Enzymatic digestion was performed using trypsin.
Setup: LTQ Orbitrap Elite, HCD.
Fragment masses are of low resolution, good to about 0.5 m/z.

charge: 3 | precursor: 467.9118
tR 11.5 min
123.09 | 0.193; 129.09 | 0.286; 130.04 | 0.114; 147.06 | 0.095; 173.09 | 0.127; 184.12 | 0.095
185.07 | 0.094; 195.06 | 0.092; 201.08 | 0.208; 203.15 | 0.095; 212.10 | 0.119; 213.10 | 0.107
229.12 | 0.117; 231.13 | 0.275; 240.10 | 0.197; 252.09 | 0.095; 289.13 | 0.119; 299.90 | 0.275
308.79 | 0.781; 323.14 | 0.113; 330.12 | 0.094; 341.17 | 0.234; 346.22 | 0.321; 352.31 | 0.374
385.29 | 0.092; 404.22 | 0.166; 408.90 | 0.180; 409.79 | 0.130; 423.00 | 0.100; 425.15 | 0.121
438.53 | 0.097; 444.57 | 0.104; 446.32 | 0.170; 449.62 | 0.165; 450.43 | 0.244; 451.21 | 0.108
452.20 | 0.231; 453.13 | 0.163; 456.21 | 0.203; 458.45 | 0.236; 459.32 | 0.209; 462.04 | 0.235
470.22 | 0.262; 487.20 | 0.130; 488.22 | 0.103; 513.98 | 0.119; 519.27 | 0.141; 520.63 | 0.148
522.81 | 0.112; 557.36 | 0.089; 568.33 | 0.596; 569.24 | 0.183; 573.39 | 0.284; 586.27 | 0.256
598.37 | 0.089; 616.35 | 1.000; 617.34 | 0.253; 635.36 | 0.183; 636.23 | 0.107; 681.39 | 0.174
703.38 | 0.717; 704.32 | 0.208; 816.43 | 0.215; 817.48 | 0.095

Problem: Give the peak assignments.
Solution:
- 147.06: y1
- 404.22: y3
- 519.27: y4
- 616.35: y5
- 308.79: y5^2
- 703.38: y6
- 352.31: y6^2
- 816.43: y7
- 408.90: y7^2
- 458.45: y8^2
- 522.81: y9^2
- 573.39: y10^2
- 487.20: b4
- 586.27: b5
- 598.37: y5-H2O
- 240.10: b2-NH3
- 470.22: b4-NH3
- 568.33: b5-H2O
- 229.12: a2
- 330.12: a3
- 341.17: b3-NH3 or b6-H2O^2
- 462.04: precursor-H2O^3
- 569.24: b5-H2O iso1
- 617.34: y5 iso1
- 704.32: y6 iso1
- 817.48: y7 iso1

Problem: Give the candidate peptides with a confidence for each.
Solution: QQTEVLSPDKEK
P(correct): 99%

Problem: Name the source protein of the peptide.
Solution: Coiled-coil protein (MCON_1911, F4BW60, Methanothrix soehngenii), residues 115 to 126 (shared; other genes: 1).

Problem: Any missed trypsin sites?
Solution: 1 altogether: after K10.

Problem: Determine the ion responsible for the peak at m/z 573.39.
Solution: You are looking at y10^2 at m/z 573.39, which corresponds to the last 10 residues (TEVLSPDKEK), charge 2+.